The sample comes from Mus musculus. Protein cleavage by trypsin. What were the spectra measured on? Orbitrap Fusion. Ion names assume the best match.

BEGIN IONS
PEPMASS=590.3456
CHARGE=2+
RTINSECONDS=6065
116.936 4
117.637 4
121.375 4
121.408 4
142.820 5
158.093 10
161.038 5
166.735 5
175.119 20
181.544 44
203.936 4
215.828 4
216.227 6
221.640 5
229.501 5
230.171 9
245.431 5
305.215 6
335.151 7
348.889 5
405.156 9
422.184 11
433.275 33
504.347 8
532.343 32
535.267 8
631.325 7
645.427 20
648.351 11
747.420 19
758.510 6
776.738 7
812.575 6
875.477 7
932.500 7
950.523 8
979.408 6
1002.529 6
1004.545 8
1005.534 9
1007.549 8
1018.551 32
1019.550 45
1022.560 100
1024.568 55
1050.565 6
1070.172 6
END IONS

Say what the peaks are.
y1 +R: 175.12
y3 +GC: 335.15
y4 +S: 422.18
y5 +L: 535.27
y6 +L: 648.35
y7 +V: 747.42
b1 +(tmtpro)-Q: 433.28
b2 +V: 532.34
b3 +L: 645.43
b4 +L: 758.51
y1-NH3: 158.09
y4-NH3: 405.16
y6-NH3: 631.33
a2: 504.35
intact tag: 305.22

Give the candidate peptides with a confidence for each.
(tmtpro)-QVLLSGCR
Assignment confidence: 0.99